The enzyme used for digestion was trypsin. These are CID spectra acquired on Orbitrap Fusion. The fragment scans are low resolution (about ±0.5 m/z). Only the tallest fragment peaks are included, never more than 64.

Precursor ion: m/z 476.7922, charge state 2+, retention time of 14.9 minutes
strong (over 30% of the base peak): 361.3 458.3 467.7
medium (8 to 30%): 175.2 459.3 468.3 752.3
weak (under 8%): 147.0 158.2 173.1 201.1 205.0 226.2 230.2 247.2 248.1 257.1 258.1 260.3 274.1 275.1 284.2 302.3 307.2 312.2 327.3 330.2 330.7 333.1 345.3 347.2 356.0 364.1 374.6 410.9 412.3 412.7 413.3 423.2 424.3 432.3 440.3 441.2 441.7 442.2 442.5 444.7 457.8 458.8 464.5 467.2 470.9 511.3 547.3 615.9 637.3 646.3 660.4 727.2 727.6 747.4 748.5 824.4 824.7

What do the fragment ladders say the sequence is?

Given a precursor m/z of 476.7922 and a charge of 2+, the neutral mass equals 951.570 Da.

y-ion ladder, read starting at the C-terminus, from H2O plus a proton (19.018):
y1 147.0: +128.0 = K/Q
y2 248.1: +101.1 = T
y4 442.2: +194.1 = tentatively G + H, or P + P, order unknown
y 824.4: +382.2 = an open gap
Remainder from the last y ion to MH+: 128.2 = K/Q

b ladder, read from the N-terminal end, beginning with a proton (1.007):
b2 226.2: +225.2 = tentatively K/Q + P, order unknown
b 412.3: +186.1 = tentatively W, or A + D, or E + G, or S + V, order unknown
b 511.3: +99.0 = V

Joining the ladders at b 226.2 and y 824.4: 97.0 = P

Result: (K/Q)P[gap 186.1]V[gap 194.1]T(K/Q), incomplete where a mass is shown.

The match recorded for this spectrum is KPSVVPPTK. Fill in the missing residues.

The gap of 186.1 is SV, calculated 186.100.
The gap of 194.1 is PP, calculated 194.106.
Its calculated mass is 951.575 Da, and the precursor gives 951.570.

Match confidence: very high
Assignments: 147.0 (y1 +K) | 248.1 (y2 +T) | 442.2 (y4 +PP) | 824.4 (y8) | 412.7 (y8^2) | 226.2 (b2 +KP) | 412.3 (b4 +SV) | 511.3 (b5 +V) | 230.2 (y2-18) | 424.3 (y4-18) | 467.7 (precursor-18^2)